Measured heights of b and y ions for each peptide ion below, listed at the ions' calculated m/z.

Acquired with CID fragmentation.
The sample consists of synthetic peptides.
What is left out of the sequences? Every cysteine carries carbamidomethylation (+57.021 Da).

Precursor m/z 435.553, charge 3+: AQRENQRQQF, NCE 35
Masse 166.086, Int. 56 [y1]
Masse 178.606, Int. 1 [b3(2+)]
Masse 200.103, Int. 15 [b2]
Masse 243.127, Int. 4 [b4(2+)]
Masse 294.145, Int. 7 [y2]
Masse 300.148, Int. 13 [b5(2+)]
Masse 353.685, Int. 5 [y5(2+)]
Masse 356.204, Int. 9 [b3]
Masse 364.178, Int. 25 [b6(2+)]
Masse 410.707, Int. 3 [y6(2+)]
Masse 422.203, Int. 6 [y3]
Masse 442.228, Int. 38 [b7(2+)]
Masse 475.228, Int. 2 [y7(2+)]
Masse 485.247, Int. 6 [b4]
Masse 506.258, Int. 100 [b8(2+)]
Masse 553.279, Int. 66 [y8(2+)]
Masse 578.305, Int. 18 [y4]
Masse 599.290, Int. 6 [b5]
Masse 617.308, Int. 14 [y9(2+)]
Masse 706.363, Int. 3 [y5]
Masse 727.348, Int. 1 [b6]
Masse 820.406, Int. 1 [y6]
Masse 883.449, Int. 1 [b7]
Masse 949.449, Int. 1 [y7]

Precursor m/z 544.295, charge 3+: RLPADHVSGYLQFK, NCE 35
Masse 184.126, Int. 1 [b3(2+)]
Masse 270.192, Int. 1 [b2]
Masse 277.158, Int. 1 [b5(2+)]
Masse 294.181, Int. 3 [y2]
Masse 345.688, Int. 100 [b6(2+)]
Masse 367.245, Int. 1 [b3]
Masse 378.208, Int. 1 [y6(2+)]
Masse 395.222, Int. 47 [b7(2+)]
Masse 421.724, Int. 1 [y7(2+)]
Masse 422.240, Int. 2 [y3]
Masse 438.282, Int. 1 [b4]
Masse 438.738, Int. 16 [b8(2+)]
Masse 467.249, Int. 5 [b9(2+)]
Masse 471.258, Int. 4 [y8(2+)]
Masse 535.324, Int. 7 [y4]
Masse 539.788, Int. 1 [y9(2+)]
Masse 548.780, Int. 3 [b10(2+)]
Masse 553.309, Int. 33 [b5]
Masse 597.301, Int. 1 [y10(2+)]
Masse 605.322, Int. 6 [b11(2+)]
Masse 669.352, Int. 14 [b12(2+)]
Masse 690.368, Int. 27 [b6]
Masse 698.387, Int. 3 [y5]
Masse 737.888, Int. 2 [y13(2+)]
Masse 742.886, Int. 3 [b13(2+)]
Masse 755.409, Int. 17 [y6]
Masse 789.437, Int. 2 [b7]
Masse 842.441, Int. 96 [y7]
Masse 876.469, Int. 1 [b8]
Masse 933.490, Int. 1 [b9]
Masse 941.509, Int. 14 [y8]
Masse 1078.568, Int. 1 [y9]
Masse 1096.553, Int. 1 [b10]
Masse 1193.595, Int. 1 [y10]
Masse 1209.637, Int. 1 [b11]

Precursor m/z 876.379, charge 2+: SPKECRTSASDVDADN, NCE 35
Masse 442.230, Int. 4 [b4]
Masse 533.220, Int. 2 [y5]
Masse 552.759, Int. 1 [b10(2+)]
Masse 602.260, Int. 3 [b5]
Masse 610.272, Int. 15 [b11(2+)]
Masse 648.247, Int. 1 [y6]
Masse 659.806, Int. 21 [b12(2+)]
Masse 717.320, Int. 62 [b13(2+)]
Masse 720.289, Int. 1 [y13(2+)]
Masse 735.279, Int. 3 [y7]
Masse 752.838, Int. 40 [b14(2+)]
Masse 758.361, Int. 5 [b6]
Masse 784.336, Int. 54 [y14(2+)]
Masse 810.352, Int. 100 [b15(2+)]
Masse 832.863, Int. 2 [y15(2+)]
Masse 859.409, Int. 26 [b7]
Masse 893.348, Int. 1 [y9]
Masse 946.441, Int. 5 [b8]
Masse 994.396, Int. 2 [y10]
Masse 1017.478, Int. 11 [b9]
Masse 1104.510, Int. 5 [b10]
Masse 1150.497, Int. 2 [y11]
Masse 1219.537, Int. 19 [b11]
Masse 1310.528, Int. 9 [y12]
Masse 1318.606, Int. 6 [b12]
Masse 1433.633, Int. 3 [b13]
Masse 1439.570, Int. 3 [y13]
Masse 1567.665, Int. 3 [y14]

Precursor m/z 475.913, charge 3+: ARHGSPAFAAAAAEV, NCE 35
Masse 183.106, Int. 1 [b3(2+)]
Masse 228.146, Int. 1 [b2]
Masse 247.129, Int. 3 [y2]
Masse 255.133, Int. 1 [b5(2+)]
Masse 303.659, Int. 1 [b6(2+)]
Masse 318.166, Int. 2 [y3]
Masse 339.178, Int. 1 [b7(2+)]
Masse 365.204, Int. 1 [b3]
Masse 389.203, Int. 1 [y4]
Masse 412.712, Int. 1 [b8(2+)]
Masse 422.226, Int. 1 [b4]
Masse 448.230, Int. 2 [b9(2+)]
Masse 460.240, Int. 2 [y5]
Masse 483.749, Int. 3 [b10(2+)]
Masse 509.258, Int. 1 [b5]
Masse 519.267, Int. 8 [b11(2+)]
Masse 531.277, Int. 1 [y6]
Masse 554.786, Int. 15 [b12(2+)]
Masse 590.305, Int. 27 [b13(2+)]
Masse 599.796, Int. 1 [y13(2+)]
Masse 602.314, Int. 1 [y7]
Masse 606.311, Int. 1 [b6]
Masse 654.826, Int. 100 [b14(2+)]
Masse 677.348, Int. 1 [b7]
Masse 749.383, Int. 1 [y8]
Masse 820.420, Int. 1 [y9]
Masse 824.416, Int. 1 [b8]
Masse 895.453, Int. 1 [b9]
Masse 966.490, Int. 1 [b10]
Masse 1037.528, Int. 1 [b11]

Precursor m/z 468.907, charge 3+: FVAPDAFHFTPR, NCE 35
Masse 175.119, Int. 1 [y1]
Masse 187.113, Int. 1 [y3(2+)]
Masse 247.144, Int. 53 [b2]
Masse 260.648, Int. 1 [y4(2+)]
Masse 272.172, Int. 1 [y2]
Masse 318.181, Int. 14 [b3]
Masse 329.177, Int. 1 [y5(2+)]
Masse 373.219, Int. 2 [y3]
Masse 402.711, Int. 1 [y6(2+)]
Masse 415.234, Int. 1 [b4]
Masse 438.230, Int. 9 [y7(2+)]
Masse 443.216, Int. 1 [b8(2+)]
Masse 495.743, Int. 4 [y8(2+)]
Masse 516.751, Int. 1 [b9(2+)]
Masse 520.288, Int. 3 [y4]
Masse 530.261, Int. 1 [b5]
Masse 544.270, Int. 100 [y9(2+)]
Masse 567.274, Int. 1 [b10(2+)]
Masse 579.788, Int. 5 [y10(2+)]
Masse 601.298, Int. 1 [b6]
Masse 615.801, Int. 1 [b11(2+)]
Masse 629.322, Int. 19 [y11(2+)]
Masse 657.347, Int. 1 [y5]
Masse 748.366, Int. 1 [b7]
Masse 804.415, Int. 1 [y6]
Masse 875.452, Int. 1 [y7]
Masse 885.425, Int. 1 [b8]
Masse 990.479, Int. 1 [y8]
Masse 1032.494, Int. 1 [b9]
Masse 1087.532, Int. 1 [y9]

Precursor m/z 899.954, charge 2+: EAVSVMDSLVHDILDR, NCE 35
Masse 290.146, Int. 3 [y2]
Masse 300.155, Int. 5 [b3]
Masse 387.187, Int. 6 [b4]
Masse 403.230, Int. 12 [y3]
Masse 486.256, Int. 7 [b5]
Masse 490.780, Int. 1 [y8(2+)]
Masse 516.314, Int. 28 [y4]
Masse 534.296, Int. 5 [y9(2+)]
Masse 584.787, Int. 3 [b11(2+)]
Masse 591.809, Int. 3 [y10(2+)]
Masse 617.296, Int. 4 [b6]
Masse 631.341, Int. 38 [y5]
Masse 642.300, Int. 2 [b12(2+)]
Masse 657.330, Int. 16 [y11(2+)]
Masse 698.842, Int. 3 [b13(2+)]
Masse 706.864, Int. 12 [y12(2+)]
Masse 732.323, Int. 8 [b7]
Masse 750.380, Int. 37 [y13(2+)]
Masse 768.400, Int. 100 [y6]
Masse 799.914, Int. 16 [y14(2+)]
Masse 812.898, Int. 4 [b15(2+)]
Masse 819.355, Int. 5 [b8]
Masse 835.433, Int. 7 [y15(2+)]
Masse 867.468, Int. 63 [y7]
Masse 932.439, Int. 7 [b9]
Masse 980.552, Int. 22 [y8]
Masse 1031.508, Int. 7 [b10]
Masse 1067.584, Int. 54 [y9]
Masse 1168.567, Int. 17 [b11]
Masse 1182.611, Int. 49 [y10]
Masse 1283.594, Int. 17 [b12]
Masse 1313.652, Int. 67 [y11]
Masse 1396.678, Int. 12 [b13]
Masse 1412.720, Int. 11 [y12]
Masse 1499.752, Int. 13 [y13]
Masse 1509.762, Int. 7 [b14]
Masse 1598.821, Int. 1 [y14]
Masse 1624.789, Int. 15 [b15]

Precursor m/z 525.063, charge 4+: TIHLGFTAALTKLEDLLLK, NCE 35
Masse 187.144, Int. 6 [y3(2+)]
Masse 215.139, Int. 4 [b2]
Masse 233.145, Int. 3 [b4(2+)]
Masse 260.197, Int. 3 [y2]
Masse 301.200, Int. 2 [y5(2+)]
Masse 324.543, Int. 2 [y8(3+)]
Masse 335.190, Int. 9 [b6(2+)]
Masse 352.198, Int. 6 [b3]
Masse 358.225, Int. 2 [y9(3+)]
Masse 373.281, Int. 5 [y3]
Masse 385.713, Int. 10 [b7(2+)]
Masse 395.920, Int. 15 [y10(3+)]
Masse 419.599, Int. 23 [y11(3+)]
Masse 421.232, Int. 33 [b8(2+)]
Masse 422.263, Int. 8 [y7(2+)]
Masse 443.278, Int. 26 [y12(3+)]
Masse 456.606, Int. 15 [b13(3+)]
Masse 456.751, Int. 15 [b9(2+)]
Masse 465.282, Int. 6 [b4]
Masse 476.961, Int. 18 [y13(3+)]
Masse 486.310, Int. 14 [y8(2+)]
Masse 486.365, Int. 14 [y4]
Masse 499.621, Int. 6 [b14(3+)]
Masse 513.293, Int. 11 [b10(2+)]
Masse 522.303, Int. 1 [b5]
Masse 536.834, Int. 29 [y9(2+)]
Masse 544.991, Int. 1 [y15(3+)]
Masse 575.658, Int. 1 [b16(3+)]
Masse 582.685, Int. 2 [y16(3+)]
Masse 593.376, Int. 100 [y10(2+)]
Masse 601.392, Int. 4 [y5]
Masse 613.352, Int. 1 [b17(3+)]
Masse 628.895, Int. 85 [y11(2+)]
Masse 651.047, Int. 3 [b18(3+)]
Masse 664.413, Int. 57 [y12(2+)]
Masse 669.372, Int. 10 [b6]
Masse 684.406, Int. 2 [b13(2+)]
Masse 714.937, Int. 6 [y13(2+)]
Masse 730.435, Int. 5 [y6]
Masse 748.927, Int. 3 [b14(2+)]
Masse 770.420, Int. 13 [b7]
Masse 788.471, Int. 3 [y14(2+)]
Masse 806.441, Int. 3 [b15(2+)]
Masse 816.982, Int. 1 [y15(2+)]
Masse 841.457, Int. 9 [b8]
Masse 843.519, Int. 5 [y7]
Masse 862.983, Int. 1 [b16(2+)]
Masse 912.494, Int. 4 [b9]
Masse 919.525, Int. 2 [b17(2+)]
Masse 942.054, Int. 1 [y17(2+)]
Masse 971.614, Int. 1 [y8]
Masse 976.067, Int. 1 [b18(2+)]
Masse 998.596, Int. 1 [y18(2+)]
Masse 1025.578, Int. 1 [b10]
Masse 1072.661, Int. 1 [y9]
Masse 1185.745, Int. 1 [y10]
Masse 1256.782, Int. 1 [y11]

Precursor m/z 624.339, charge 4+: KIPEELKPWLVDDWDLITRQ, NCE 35
Masse 234.644, Int. 1 [b4(2+)]
Masse 242.186, Int. 1 [b2]
Masse 259.158, Int. 3 [y4(2+)]
Masse 280.173, Int. 1 [b7(3+)]
Masse 303.178, Int. 7 [y2]
Masse 315.700, Int. 5 [y5(2+)]
Masse 339.239, Int. 1 [b3]
Masse 355.708, Int. 1 [b6(2+)]
Masse 373.214, Int. 3 [y6(2+)]
Masse 374.550, Int. 1 [b9(3+)]
Masse 404.225, Int. 54 [y3]
Masse 412.245, Int. 1 [b10(3+)]
Masse 419.755, Int. 1 [b7(2+)]
Masse 445.267, Int. 1 [b11(3+)]
Masse 466.253, Int. 1 [y7(2+)]
Masse 468.282, Int. 1 [b4]
Masse 483.610, Int. 1 [b12(3+)]
Masse 517.309, Int. 45 [y4]
Masse 521.952, Int. 1 [b13(3+)]
Masse 561.321, Int. 1 [b9(2+)]
Masse 581.280, Int. 1 [y9(2+)]
Masse 583.979, Int. 8 [b14(3+)]
Masse 597.324, Int. 1 [b5]
Masse 617.863, Int. 1 [b10(2+)]
Masse 630.393, Int. 7 [y5]
Masse 633.344, Int. 1 [y15(3+)]
Masse 660.016, Int. 28 [b16(3+)]
Masse 667.398, Int. 17 [b11(2+)]
Masse 676.358, Int. 1 [y16(3+)]
Masse 687.357, Int. 1 [y11(2+)]
Masse 710.408, Int. 2 [b6]
Masse 719.372, Int. 1 [y17(3+)]
Masse 731.393, Int. 26 [b18(3+)]
Masse 745.420, Int. 8 [y6]
Masse 751.723, Int. 1 [y18(3+)]
Masse 782.424, Int. 17 [b13(2+)]
Masse 789.418, Int. 2 [y19(3+)]
Masse 828.923, Int. 1 [y13(2+)]
Masse 838.503, Int. 1 [b7]
Masse 875.464, Int. 12 [b14(2+)]
Masse 931.500, Int. 1 [y7]
Masse 932.978, Int. 100 [b15(2+)]
Masse 935.556, Int. 1 [b8]
Masse 989.520, Int. 63 [b16(2+)]
Masse 1046.062, Int. 2 [b17(2+)]
Masse 1046.526, Int. 2 [y8]
Masse 1096.586, Int. 1 [b18(2+)]
Masse 1121.635, Int. 1 [b9]
Masse 1161.553, Int. 1 [y9]
Masse 1333.788, Int. 1 [b11]
Masse 1448.815, Int. 1 [b12]

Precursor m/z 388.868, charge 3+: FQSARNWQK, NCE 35
Masse 138.089, Int. 1 [y2(2+)]
Masse 147.113, Int. 1 [y1]
Masse 231.129, Int. 1 [y3(2+)]
Masse 275.171, Int. 1 [y2]
Masse 276.134, Int. 11 [b2]
Masse 288.150, Int. 1 [y4(2+)]
Masse 295.656, Int. 1 [b5(2+)]
Masse 363.166, Int. 1 [b3]
Masse 366.201, Int. 1 [y5(2+)]
Masse 401.720, Int. 3 [y6(2+)]
Masse 434.203, Int. 1 [b4]
Masse 445.236, Int. 100 [y7(2+)]
Masse 445.717, Int. 100 [b7(2+)]
Masse 461.251, Int. 1 [y3]
Masse 509.265, Int. 14 [y8(2+)]
Masse 509.746, Int. 14 [b8(2+)]
Masse 575.294, Int. 1 [y4]
Masse 590.305, Int. 1 [b5]
Masse 704.347, Int. 1 [b6]
Masse 731.395, Int. 1 [y5]
Masse 802.432, Int. 1 [y6]
Masse 889.464, Int. 1 [y7]
Masse 890.427, Int. 1 [b7]